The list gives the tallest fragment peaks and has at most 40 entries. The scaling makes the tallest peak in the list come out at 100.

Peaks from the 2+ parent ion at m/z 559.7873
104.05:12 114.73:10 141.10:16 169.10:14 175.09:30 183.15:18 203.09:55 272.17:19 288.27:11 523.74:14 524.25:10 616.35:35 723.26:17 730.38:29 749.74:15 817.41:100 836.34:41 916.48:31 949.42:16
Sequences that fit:
  MAVSNGSSIPR	90%
Formula: C45H79N15O16S | Monoisotopic mass: 1117.5550 Da | Mass error: +4.5 ppm | Organism: Eubacterium maltosivorans
Peaks accounted for: 104.05 (Imm-M), 175.09 (a2), 203.09 (b2), 272.17 (y2), 616.35 (y6), 730.38 (y7), 817.41 (y8), 916.48 (y9)

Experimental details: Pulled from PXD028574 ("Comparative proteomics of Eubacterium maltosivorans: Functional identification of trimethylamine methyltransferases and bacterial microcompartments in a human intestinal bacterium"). The sample under study is from Eubacterium maltosivorans. The protease used was trypsin. Peptides were fragmented with HCD and the spectra were recorded on Orbitrap Exploris 480.